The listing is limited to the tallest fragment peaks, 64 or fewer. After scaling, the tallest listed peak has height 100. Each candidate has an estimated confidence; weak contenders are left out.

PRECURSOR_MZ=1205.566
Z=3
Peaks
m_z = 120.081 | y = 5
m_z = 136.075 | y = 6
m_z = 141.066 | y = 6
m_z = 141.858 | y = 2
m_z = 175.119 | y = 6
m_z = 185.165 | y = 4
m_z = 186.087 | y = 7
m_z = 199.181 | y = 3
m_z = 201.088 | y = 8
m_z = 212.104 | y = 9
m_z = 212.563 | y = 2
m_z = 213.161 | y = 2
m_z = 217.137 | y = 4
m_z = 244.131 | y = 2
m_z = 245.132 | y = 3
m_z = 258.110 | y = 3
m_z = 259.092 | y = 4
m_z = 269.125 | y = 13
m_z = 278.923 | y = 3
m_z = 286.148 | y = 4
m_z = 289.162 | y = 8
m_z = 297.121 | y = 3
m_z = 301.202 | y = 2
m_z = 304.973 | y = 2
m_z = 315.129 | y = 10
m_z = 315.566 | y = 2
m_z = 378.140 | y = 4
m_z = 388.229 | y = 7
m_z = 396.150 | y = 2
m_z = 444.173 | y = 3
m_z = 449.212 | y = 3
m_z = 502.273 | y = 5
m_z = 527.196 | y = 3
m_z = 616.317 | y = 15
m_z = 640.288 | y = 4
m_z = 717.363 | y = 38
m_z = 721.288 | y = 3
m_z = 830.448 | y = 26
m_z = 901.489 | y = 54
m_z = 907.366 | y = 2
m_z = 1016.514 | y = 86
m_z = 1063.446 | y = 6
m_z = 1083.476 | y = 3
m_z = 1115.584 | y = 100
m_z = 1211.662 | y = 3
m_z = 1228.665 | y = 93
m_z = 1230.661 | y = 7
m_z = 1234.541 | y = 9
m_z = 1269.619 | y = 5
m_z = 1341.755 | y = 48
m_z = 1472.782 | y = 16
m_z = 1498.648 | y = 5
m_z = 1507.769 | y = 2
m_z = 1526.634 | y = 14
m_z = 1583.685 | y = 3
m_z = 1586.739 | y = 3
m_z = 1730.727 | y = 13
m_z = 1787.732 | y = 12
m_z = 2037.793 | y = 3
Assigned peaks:
y1 175.12
y2 289.16
y3 388.23
y4 502.27
y5 616.32
y6 717.36
y7 830.45
y8 901.49
y9 1016.51
y10 1115.58
y11 1228.67
y12 1341.76
y13 1472.78
b3 186.09
b4 315.13
b5 444.17
b7 721.29
b11 1234.54
b13 1526.63
b14 1583.69
b15 1730.73
b16 1787.73
b4-H2O 297.12
b20-NH3²⁺ 1063.45
a13 1498.65
internal IV-CO 185.17
internal AE 201.09
internal PN 212.10
internal IV 213.16
internal MI-CO 217.14
internal MI 245.13
internal GAE 258.11
internal EE 259.09
internal GPN 269.13
internal RYE 449.21
imm F 120.08
imm Y 136.08
Proposed peptides:
1) GGAEENYDELRYEGFGPNGSMIIVDALTNNVNR - 0.99
Explained intensity: 90%
Cleavages seen: 22 of 32
Species: Bacillus subtilis
Measured neutral mass: 3613.676 Da

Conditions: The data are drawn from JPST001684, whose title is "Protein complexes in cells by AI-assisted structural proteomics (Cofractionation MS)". This sample is of Bacillus subtilis subsp. subtilis str. 168 origin. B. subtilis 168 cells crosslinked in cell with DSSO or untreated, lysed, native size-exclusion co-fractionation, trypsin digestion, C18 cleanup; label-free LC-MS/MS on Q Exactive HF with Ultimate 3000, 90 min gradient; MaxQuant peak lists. Recorded for this sample: strain: 168. The peptides come from proteins digested with trypsin.